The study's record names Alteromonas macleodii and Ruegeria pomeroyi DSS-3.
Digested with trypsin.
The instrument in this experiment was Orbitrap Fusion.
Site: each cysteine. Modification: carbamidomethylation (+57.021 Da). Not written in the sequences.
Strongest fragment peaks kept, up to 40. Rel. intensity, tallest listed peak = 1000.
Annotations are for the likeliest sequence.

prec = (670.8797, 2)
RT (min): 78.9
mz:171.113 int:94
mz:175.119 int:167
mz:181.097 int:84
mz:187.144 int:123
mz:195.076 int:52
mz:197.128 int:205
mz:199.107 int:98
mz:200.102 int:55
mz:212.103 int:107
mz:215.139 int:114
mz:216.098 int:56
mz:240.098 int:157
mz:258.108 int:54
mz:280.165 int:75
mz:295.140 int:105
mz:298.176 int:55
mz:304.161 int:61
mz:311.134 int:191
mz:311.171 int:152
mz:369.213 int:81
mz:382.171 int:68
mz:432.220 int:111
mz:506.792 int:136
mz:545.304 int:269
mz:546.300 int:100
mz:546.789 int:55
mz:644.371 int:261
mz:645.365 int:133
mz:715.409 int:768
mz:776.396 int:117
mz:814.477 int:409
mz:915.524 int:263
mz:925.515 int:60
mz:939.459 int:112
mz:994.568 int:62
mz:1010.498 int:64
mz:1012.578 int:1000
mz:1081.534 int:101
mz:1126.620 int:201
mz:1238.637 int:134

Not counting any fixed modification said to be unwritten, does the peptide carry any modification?
No, nothing to report.

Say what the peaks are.
175.119 (y1 +R) | 304.161 (y2 +E) | 432.220 (y3 +Q) | 545.304 (y4 +L) | 644.371 (y5 +V) | 715.409 (y6 +A) | 814.477 (y7 +V) | 915.524 (y8 +T) | 1012.578 (y9 +P) | 506.792 (y9²⁺) | 1126.620 (y10 +N) | 215.139 (b2 +LT) | 994.568 (y9-H2O) | 197.128 (b2-H2O) | 311.171 (b3-H2O) | 187.144 (a2) | 171.113 (internal VA) | 181.097 (internal PT-H2O) | 199.107 (internal PT) | 212.103 (internal NP) | 216.098 (internal TN) | 280.165 (internal PTV-H2O) | 298.176 (internal PTV) | 369.213 (internal PTVA)

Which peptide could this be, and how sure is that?
LTNPTVAVLQER
Confidence: very strong
Looks chimeric with: EQAAYMVELER (2+), giving 258.108 (b2) | 776.396 (y6) | 939.459 (y7) | 1010.498 (y8) | 1081.534 (y9)